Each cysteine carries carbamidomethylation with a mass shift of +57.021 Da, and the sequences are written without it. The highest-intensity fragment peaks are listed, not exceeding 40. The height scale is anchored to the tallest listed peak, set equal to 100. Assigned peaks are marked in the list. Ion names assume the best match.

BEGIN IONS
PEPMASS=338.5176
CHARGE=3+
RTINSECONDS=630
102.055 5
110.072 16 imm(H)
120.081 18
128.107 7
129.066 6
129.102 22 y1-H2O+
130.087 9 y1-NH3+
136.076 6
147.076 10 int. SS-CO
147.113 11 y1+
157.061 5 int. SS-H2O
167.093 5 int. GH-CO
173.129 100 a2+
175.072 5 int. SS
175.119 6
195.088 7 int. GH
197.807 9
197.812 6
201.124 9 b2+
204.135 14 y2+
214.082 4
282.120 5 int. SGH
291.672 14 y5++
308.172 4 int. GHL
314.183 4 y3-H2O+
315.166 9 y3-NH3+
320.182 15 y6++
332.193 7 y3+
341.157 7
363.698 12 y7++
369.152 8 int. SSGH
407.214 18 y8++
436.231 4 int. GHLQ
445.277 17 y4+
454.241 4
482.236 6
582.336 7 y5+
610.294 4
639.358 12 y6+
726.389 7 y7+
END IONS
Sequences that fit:
1) SLSSGHLQGK (99%)
PTMs: none | Intensity explained: 80% | Bonds covered: 8 of 9 | Source protein: Centrosomal protein of 41 kDa (CEP41, Q9BYV8) | Protein positions: 361-370 | Organism: Homo sapiens | Measured neutral mass: 1012.531 Da | Stretches of unproven order: S1-L2

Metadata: Origin (species): Homo sapiens. Sample details: strain: HEK293; material: cells; fraction: 12. Protein cleavage by trypsin. Tandem mass spectra were obtained by HCD.